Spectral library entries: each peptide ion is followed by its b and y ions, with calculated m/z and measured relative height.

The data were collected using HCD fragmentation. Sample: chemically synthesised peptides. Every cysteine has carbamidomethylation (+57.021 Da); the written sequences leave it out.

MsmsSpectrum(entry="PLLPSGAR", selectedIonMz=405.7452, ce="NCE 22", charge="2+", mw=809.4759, mz_array=np.array([211.144,244.135,300.677,324.228,390.210,487.262,600.346,713.430]), intensity_array=np.array([56,2,5,29,2,100,48,11]), annotation=["b2","y5++","y6++","b3","y4","y5","y6","y7"])

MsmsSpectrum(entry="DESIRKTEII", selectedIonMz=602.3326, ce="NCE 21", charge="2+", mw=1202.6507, mz_array=np.array([132.102,245.077,245.186,332.109,374.229,480.243,536.785,544.819,729.389,759.472,830.437,959.479,1072.563]), intensity_array=np.array([3,13,11,4,2,9,100,45,4,3,3,6,2]), annotation=["y1","b2","y2","b3","y3","b8++","b9++","y9++","b6","y6","b7","b8","b9"])

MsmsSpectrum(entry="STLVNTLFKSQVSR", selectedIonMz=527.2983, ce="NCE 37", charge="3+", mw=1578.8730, mz_array=np.array([175.119,189.087,262.151,302.171,352.706,361.219,401.239,426.240,482.782,489.278,533.306,576.310,590.328,639.862,696.404,704.405,851.473,964.557,1065.605,1179.648,1278.716]), intensity_array=np.array([16,35,11,7,12,10,1,16,12,14,19,91,37,26,11,64,100,31,15,18,1]), annotation=["y1","b2","y2","b3","y6++","y3","b4","y7++","y8++","y4","y9++","y5","y10++","y11++","y12++","y6","y7","y8","y9","y10","y11"])

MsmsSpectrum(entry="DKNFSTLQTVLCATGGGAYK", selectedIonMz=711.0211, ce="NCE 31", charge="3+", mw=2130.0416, mz_array=np.array([147.113,244.129,310.176,327.166,358.172,381.213,438.235,442.700,467.735,495.256,499.242,505.241,518.259,552.278,592.273,653.325,693.320,724.362,770.395,806.404,884.393,934.463,997.477,1035.510,1096.546,1134.579,1197.593,1247.663,1325.652]), intensity_array=np.array([12,9,13,2,3,3,6,8,2,18,3,10,13,43,6,58,13,61,3,18,100,11,94,16,15,13,13,3,6]), annotation=["y1","b2","y2","y7++","b3","y3","y4","y9++","b8++","y5","y10++","b4","b9++","y6","b5","y7","b6","y8","y15++","b7","y9","b8","y10","b9","y11","b10","y12","b11","y13"])

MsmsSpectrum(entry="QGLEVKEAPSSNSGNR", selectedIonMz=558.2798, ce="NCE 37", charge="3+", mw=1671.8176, mz_array=np.array([175.119,186.087,289.162,299.171,346.183,409.691,433.215,445.210,527.282,547.258,573.779,623.313,634.290,721.322,772.887,818.375,855.457,889.412,1018.455,1146.550]), intensity_array=np.array([15,11,3,9,24,33,51,3,3,42,8,2,62,88,1,100,3,31,23,6]), annotation=["y1","b2","y2","b3","y3","y8++","y4","y9++","b5","y5","y11++","y12++","y6","y7","y15++","y8","b8","y9","y10","y11"])

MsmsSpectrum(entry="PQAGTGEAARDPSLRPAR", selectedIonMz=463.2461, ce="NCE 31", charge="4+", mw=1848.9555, mz_array=np.array([175.119,226.119,297.156,343.209,398.743,403.899,518.610,527.749,542.289,584.975,777.411]), intensity_array=np.array([2,10,2,2,100,2,4,8,19,10,2]), annotation=["y1","b2","b3","y3","y7++","y11+++","y15+++","b11++","y16+++","y17+++","y15++"])

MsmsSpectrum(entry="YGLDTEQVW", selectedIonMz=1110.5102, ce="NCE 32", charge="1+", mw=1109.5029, mz_array=np.array([205.097,221.092,304.166,334.176,449.203,550.251,679.293,807.352,906.420]), intensity_array=np.array([32,29,11,16,100,16,35,63,25]), annotation=["y1","b2","y2","b3","b4","b5","b6","b7","b8"])

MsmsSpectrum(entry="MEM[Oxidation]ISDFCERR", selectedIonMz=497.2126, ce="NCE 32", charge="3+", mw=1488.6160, mz_array=np.array([166.114,175.119,261.090,310.650,331.220,384.185,408.126,441.698,485.214,541.756,615.274,679.795,767.362,969.421]), intensity_array=np.array([9,32,32,2,16,100,14,10,86,95,69,44,7,2]), annotation=["y2++","y1","b2","y4++","y2","y5++","b3","y6++","y7++","y8++","y9++","y10++","y5","y7"])